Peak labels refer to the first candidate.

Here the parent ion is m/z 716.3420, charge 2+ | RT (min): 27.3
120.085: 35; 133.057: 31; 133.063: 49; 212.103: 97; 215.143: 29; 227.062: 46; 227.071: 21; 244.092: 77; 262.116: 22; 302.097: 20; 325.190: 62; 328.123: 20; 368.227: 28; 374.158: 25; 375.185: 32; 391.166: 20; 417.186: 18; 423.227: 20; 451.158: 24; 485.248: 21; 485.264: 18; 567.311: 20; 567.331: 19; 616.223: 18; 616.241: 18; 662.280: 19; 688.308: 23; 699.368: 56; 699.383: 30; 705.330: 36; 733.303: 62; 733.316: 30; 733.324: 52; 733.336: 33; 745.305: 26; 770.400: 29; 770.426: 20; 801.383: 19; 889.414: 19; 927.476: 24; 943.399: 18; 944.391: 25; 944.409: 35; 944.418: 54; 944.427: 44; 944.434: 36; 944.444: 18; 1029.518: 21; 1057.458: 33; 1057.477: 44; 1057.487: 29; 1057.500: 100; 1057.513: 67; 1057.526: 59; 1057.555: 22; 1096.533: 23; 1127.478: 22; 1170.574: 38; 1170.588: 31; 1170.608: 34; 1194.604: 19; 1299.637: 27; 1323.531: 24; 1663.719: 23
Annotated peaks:
y1+ +N	133.063
y3+ +LE	375.185
y6+ +PNI	699.368
y7+ +A	770.400
b7+	662.280
b8+ +A	733.316
b10+ +PN	944.409
b11+ +I	1057.500
b12+ +L	1170.574
b13+ +E	1299.637
y2-H2O+	244.092
GDE internal	302.097
PNI internal	325.190
PNILE internal	567.311
Best candidate: VGDEGGFAPNILEN
Reliability: 0.90
Runners-up: none in contention
Elemental formula: C62H94N16O23
Precursor mass error: +1.2 ppm
Intensity explained: 28%
Precursor neutral mass: 1430.669 Da
Order not shown by the fragments: V1-F7, P9-N10

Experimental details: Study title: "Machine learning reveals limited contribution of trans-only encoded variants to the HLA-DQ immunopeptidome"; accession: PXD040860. The sample was sourced from Homo sapiens. Experimental condition: run type: fraction series; strain: IHW09090; material: HLA-homozygous B lymphoblastoid cells; medium: RPMI with 15% fetal bovine serum and sodium pyruvate; extract: HLA-DQ-bound peptides (SPVL3 antibody affinity eluate); fraction: RP-HPLC fraction 22. Prep note: protease digestion skipped. For these measurements the instrument was TripleTOF 5600.